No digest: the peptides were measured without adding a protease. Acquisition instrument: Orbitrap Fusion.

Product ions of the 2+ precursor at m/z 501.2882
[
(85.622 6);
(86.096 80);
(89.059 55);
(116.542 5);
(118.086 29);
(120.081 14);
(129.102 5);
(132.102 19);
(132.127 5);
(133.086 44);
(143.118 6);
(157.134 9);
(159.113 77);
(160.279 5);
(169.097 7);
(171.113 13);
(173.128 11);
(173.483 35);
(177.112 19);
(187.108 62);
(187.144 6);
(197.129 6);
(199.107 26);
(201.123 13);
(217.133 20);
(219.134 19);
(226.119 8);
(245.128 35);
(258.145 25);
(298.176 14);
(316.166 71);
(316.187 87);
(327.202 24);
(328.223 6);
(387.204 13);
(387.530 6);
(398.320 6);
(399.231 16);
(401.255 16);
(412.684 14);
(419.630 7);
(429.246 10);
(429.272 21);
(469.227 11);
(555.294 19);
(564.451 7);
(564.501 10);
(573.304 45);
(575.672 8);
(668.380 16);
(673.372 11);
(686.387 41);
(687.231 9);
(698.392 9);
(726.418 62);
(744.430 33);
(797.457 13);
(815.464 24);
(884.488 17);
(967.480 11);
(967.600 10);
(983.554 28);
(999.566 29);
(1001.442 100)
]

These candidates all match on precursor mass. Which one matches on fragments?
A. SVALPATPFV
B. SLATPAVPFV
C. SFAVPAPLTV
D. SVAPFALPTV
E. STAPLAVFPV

SVAPFALPTV, choice D. Looking at matched b and y ions, we get 6 for A, 3 for B, 5 for C, 11 for D and 2 for E.

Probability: 0.99
Ion assignments: imm. L/I = 86.096; y(1) = 118.086; imm. F = 120.081; VA-CO internal = 143.118; a(2) = 159.113; b(2)-H2O = 169.097; VA internal = 171.113; b(2) = 187.108; PT internal = 199.107; y(2)-H2O = 201.123; PF-CO internal = 217.133; y(2) = 219.134; PF internal = 245.128; b(3) = 258.145; y(3)-H2O = 298.176; APF internal = 316.166; y(3) = 316.187; APFA internal = 387.204; PFAL internal = 429.246; y(4) = 429.272; b(6)-H2O = 555.294; b(6) = 573.304; b(7)-H2O = 668.380; b(7) = 686.387; y(7)-H2O = 726.418; y(7) = 744.430; y(8)-H2O = 797.457; y(8) = 815.464; b(9) = 884.488